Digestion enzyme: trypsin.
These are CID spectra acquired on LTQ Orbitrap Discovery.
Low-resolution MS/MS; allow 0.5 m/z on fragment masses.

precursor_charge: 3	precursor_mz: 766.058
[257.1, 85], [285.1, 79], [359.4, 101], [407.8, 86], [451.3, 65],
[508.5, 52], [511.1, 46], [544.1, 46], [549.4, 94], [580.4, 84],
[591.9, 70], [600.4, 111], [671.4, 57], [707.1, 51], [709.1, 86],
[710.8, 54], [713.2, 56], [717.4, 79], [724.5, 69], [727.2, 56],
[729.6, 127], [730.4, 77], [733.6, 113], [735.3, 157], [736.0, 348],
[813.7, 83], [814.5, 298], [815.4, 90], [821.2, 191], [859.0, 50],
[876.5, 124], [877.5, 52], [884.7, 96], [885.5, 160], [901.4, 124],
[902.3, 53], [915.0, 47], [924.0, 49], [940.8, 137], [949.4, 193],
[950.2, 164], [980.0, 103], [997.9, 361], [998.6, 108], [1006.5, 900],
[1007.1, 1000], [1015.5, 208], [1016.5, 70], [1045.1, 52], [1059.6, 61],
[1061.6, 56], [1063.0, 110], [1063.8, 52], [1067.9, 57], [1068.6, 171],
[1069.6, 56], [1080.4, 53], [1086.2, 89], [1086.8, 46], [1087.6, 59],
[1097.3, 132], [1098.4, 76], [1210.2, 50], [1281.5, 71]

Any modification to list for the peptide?
Yes. Mods: carbamidomethylation on the N-terminus.

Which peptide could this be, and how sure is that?
1) [+57.0215]-NLNEQGLRDIANSPHELYR, 0.85

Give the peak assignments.
mz,ion
257.1,a2
285.1,b2
359.4,y5²⁺
407.8,y6²⁺
451.3,y3
544.1,y9²⁺
549.4,b9²⁺
580.4,y4
600.4,y10²⁺
709.1,y18³⁺
713.2,b6
717.4,y5
736.0,y12²⁺
814.5,y6
815.4,y6 13C
821.2,y14²⁺
859.0,b15²⁺
885.5,y15²⁺
901.4,y7
902.3,y7 13C
949.4,y16²⁺
980.0,b17²⁺
997.9,y17-H2O²⁺ or y17-NH3²⁺
1006.5,y17²⁺
1015.5,y8
1016.5,y8 13C
1061.6,b18²⁺
1063.0,y18²⁺
1097.3,b9
1098.4,b9 13C
1281.5,b11

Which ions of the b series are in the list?
b2, b6, b9, b11, b15, b17 and b18.

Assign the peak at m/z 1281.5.
m/z 1281.5 = b11; the first 11 residues (NLNEQGLRDIA), charge 1+.